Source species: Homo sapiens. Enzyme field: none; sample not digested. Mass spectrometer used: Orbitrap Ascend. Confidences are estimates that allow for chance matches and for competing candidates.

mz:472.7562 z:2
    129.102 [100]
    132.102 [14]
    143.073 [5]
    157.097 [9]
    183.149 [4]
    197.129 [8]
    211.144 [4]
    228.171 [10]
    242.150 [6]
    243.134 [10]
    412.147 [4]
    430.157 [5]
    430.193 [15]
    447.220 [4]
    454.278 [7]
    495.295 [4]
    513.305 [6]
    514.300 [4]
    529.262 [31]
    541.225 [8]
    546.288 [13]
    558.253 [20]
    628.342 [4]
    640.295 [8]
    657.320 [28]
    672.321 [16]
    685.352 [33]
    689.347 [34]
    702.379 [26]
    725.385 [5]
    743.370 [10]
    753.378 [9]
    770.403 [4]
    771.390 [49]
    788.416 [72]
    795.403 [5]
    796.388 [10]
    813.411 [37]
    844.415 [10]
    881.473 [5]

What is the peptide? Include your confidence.
- GVVKEGDQI, almost certain

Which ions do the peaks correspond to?
132.102 [y1+], 689.347 [y6+], 788.416 [y7+], 157.097 [b2+], 513.305 [b5+], 685.352 [b7+], 813.411 [b8+], 242.150 [y2-H2O+], 243.134 [y2-NH3+], 672.321 [y6-NH3+], 770.403 [y7-H2O+], 771.390 [y7-NH3+], 495.295 [b5-H2O+], 795.403 [b8-H2O+], 796.388 [b8-NH3+], 129.102 [a2+], 228.171 [a3+], 430.157 [internal EGDQ], 430.193 [internal KEGD]

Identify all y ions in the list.
y1, y6 and y7.

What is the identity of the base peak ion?
Identity of m/z 129.102: a2+ - the first 2 residues (GV), charge 1+, minus CO.

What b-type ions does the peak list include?
b2, b5, b7 and b8.